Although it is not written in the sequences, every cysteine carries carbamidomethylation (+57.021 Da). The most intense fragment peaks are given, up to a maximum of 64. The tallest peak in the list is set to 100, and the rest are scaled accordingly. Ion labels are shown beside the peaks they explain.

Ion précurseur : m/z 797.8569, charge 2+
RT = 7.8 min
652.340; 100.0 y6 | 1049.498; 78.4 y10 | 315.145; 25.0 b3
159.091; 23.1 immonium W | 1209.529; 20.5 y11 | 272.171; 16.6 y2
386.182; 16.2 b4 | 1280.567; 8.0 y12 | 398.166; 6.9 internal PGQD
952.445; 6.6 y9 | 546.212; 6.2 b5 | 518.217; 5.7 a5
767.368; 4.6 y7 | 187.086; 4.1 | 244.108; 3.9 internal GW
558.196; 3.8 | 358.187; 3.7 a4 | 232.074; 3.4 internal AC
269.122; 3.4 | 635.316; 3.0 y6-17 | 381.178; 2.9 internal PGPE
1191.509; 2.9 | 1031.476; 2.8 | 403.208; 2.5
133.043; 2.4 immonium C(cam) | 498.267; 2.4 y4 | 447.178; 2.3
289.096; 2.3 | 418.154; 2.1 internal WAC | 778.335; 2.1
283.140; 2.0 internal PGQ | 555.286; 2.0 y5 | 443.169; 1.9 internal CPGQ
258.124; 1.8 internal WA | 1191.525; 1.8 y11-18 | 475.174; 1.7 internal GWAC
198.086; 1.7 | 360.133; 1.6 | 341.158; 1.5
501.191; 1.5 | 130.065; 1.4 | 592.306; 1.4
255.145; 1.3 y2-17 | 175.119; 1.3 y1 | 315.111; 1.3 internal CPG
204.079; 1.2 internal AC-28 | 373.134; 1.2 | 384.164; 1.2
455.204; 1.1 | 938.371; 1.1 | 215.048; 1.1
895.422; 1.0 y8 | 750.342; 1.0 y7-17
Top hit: AGWACPGQDPGPEPR (99%)
Modifications: only the fixed ones
Formula: C68H99N21O22S
Calculated monoisotopic mass: 1593.6994 Da
Precursor mass error: -0.1 ppm
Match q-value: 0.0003
Neutral mass: 1593.699 Da
Order not shown by the fragments: A1-W3, P12-E13

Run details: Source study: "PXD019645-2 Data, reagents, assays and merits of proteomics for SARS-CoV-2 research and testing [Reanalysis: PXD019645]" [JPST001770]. Protein cleavage by trypsin. Source instrument: Orbitrap Fusion Lumos.